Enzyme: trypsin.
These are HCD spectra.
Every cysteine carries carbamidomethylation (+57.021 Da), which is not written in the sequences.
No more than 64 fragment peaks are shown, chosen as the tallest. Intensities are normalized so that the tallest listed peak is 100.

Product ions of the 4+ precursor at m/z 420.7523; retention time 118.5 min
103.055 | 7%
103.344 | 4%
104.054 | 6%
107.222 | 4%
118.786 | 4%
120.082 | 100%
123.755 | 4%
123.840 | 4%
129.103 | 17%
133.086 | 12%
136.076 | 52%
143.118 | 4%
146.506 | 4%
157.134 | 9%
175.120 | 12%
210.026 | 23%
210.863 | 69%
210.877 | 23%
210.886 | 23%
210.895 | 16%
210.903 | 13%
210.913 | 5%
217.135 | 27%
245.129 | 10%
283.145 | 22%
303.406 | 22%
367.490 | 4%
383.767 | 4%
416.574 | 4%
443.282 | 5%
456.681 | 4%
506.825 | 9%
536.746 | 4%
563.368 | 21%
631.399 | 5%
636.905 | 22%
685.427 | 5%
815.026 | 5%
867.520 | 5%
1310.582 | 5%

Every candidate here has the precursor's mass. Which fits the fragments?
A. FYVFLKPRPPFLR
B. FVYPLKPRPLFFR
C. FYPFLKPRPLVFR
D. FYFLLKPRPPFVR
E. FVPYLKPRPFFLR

Option C. Number of matched b and y ions: 2 for A, 1 for B, 6 for C, 2 for D and 1 for E.

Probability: 0.99
Peak identities:
| m/z | ion |
|---|---|
| 120.08 | immonium F |
| 136.08 | immonium Y |
| 175.12 | y(1) |
| 217.14 | internal PF-CO |
| 245.13 | internal PF |
| 283.15 | a(2) |
| 506.83 | y(8)++ |
| 563.37 | y(9)++ |
| 631.40 | y(5) |
| 636.91 | y(10)++ |
| 685.43 | y(11)++ |
| 867.52 | y(7)-NH3 |